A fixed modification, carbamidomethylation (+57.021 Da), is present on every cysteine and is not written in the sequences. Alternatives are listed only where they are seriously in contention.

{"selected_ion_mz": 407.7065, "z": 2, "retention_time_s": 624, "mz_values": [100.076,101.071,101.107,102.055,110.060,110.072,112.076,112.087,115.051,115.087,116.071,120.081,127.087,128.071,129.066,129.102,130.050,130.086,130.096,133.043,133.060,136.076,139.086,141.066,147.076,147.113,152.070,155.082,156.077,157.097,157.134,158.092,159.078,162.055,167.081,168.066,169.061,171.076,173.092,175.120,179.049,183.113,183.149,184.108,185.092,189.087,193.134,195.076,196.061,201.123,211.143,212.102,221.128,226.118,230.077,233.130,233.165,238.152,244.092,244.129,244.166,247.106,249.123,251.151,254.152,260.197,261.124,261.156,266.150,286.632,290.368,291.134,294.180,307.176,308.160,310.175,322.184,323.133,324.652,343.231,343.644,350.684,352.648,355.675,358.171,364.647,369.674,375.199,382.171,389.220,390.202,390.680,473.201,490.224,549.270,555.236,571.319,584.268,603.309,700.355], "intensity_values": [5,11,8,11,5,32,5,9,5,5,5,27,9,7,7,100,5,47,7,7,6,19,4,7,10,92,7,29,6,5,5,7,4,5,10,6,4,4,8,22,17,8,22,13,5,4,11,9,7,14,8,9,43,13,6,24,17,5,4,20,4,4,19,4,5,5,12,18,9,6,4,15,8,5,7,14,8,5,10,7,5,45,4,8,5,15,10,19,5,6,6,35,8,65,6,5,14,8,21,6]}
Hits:
#1 NPLDNNK [confident, 99%]
PTMs: none
Molecular formula: C33H55N11O13
Calculated monoisotopic mass: 813.3981 Da
Bond coverage: 6 of 6
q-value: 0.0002
Order not fixed by the main ion series: none
Peak assignments:
129.102	y1-H2O
147.113	y1
490.224	y4
130.086	y1-NH3
350.684	y6^2
603.309	y5
244.129	y2-NH3
375.199	y3
261.156	y2
184.108	a2
212.102	b2
195.076	b2-NH3
101.107	Imm-K
473.201	y4-NH3
308.160	b3-NH3
700.355	y6
358.171	y3-NH3
307.176	b3-H2O

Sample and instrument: Protease: trypsin. The fragmentation method was HCD, and the measurements were made on Q Exactive HF.